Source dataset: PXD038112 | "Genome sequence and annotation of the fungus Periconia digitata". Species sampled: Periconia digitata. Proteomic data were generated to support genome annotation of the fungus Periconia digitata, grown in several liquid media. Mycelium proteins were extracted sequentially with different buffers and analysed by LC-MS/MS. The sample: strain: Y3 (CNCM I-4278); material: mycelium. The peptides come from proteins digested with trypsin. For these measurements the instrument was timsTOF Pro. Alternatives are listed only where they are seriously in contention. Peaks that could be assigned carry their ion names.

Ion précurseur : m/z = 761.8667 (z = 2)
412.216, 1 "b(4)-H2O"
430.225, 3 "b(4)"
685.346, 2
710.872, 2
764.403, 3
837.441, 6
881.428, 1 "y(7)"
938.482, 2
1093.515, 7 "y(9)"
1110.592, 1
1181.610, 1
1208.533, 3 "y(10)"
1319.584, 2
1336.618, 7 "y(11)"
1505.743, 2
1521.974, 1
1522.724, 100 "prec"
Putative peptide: SVKDPDDTYNQLK
Conf.: 90%
Next best: n/a
Formula: C65H103N17O25
Precursor error: -8.0 ppm
Matched intensity: 85%
Bonds covered: 4 of 12
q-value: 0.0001
Source protein: Phosphomannomutase (PDIGIT_LOCUS14686, A0A9W4UU44)
Residues: 251-263
Species: Periconia digitata
Termini: one end was not made by the enzyme
Residues the ladder does not order: S1-V2, P5-D6, D7-K13